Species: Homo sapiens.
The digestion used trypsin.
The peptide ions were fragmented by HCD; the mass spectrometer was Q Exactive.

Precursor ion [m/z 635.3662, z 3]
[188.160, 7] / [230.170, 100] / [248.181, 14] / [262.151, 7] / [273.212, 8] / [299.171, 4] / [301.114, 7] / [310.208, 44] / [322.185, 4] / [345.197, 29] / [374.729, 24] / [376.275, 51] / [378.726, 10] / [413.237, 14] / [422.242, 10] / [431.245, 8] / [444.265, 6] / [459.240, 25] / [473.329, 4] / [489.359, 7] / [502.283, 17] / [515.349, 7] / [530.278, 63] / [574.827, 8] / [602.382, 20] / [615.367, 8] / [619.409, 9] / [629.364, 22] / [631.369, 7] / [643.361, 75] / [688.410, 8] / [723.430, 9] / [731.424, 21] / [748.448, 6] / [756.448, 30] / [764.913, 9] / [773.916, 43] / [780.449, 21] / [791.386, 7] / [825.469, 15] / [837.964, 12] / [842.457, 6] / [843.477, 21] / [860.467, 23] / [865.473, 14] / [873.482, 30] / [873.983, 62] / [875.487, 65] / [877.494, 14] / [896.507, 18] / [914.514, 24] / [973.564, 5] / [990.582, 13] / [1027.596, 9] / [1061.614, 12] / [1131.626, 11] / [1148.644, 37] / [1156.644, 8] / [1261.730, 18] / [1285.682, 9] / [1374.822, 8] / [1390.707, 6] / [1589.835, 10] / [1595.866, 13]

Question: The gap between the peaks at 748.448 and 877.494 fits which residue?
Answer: That is a gap of 129.046, so it matches glutamate (E) (residue mass 129.043).

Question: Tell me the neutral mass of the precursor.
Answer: 1903.077 Da, the result of (m/z minus 1.00728) times 3.

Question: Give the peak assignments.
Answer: 376.275: y1+ +K[+229.1629]; 619.409: y3+ +SR; 310.208: y3++; 748.448: y4+ +E; 374.729: y4++; 877.494: y5+ +E; 990.582: y6+ +I; 1061.614: y7+ +A; 1148.644: y8+ +S; 574.827: y8++; 1261.730: y9+ +L; 631.369: y9++; 1374.822: y10+ +L; 723.430: y11++ +A; 780.449: y12++ +N; 345.197: b1+ +[+229.1629]-D; 459.240: b2+ +N; 530.278: b3+ +A; 643.361: b4+ +L; 756.448: b5+ +L; 843.477: b6+ +S; 914.514: b7+ +A; 1027.596: b8+ +I; 1156.644: b9+ +E; 1285.682: b10+ +E; 764.913: b12++ +SR; 515.349: y2-NH3+; 602.382: y3-NH3+; 731.424: y4-NH3+; 860.467: y5-NH3+; 1131.626: y8-NH3+; 825.469: b6-H2O+; 896.507: b7-H2O+; 431.245: a2+; 502.283: a3+; 615.367: a4+; 629.364: parent-H2O+++; 299.171: int(NAL); 230.170: tag ion

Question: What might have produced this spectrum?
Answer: [+229.1629]-DNALLSAIEESRK[+229.1629], 99%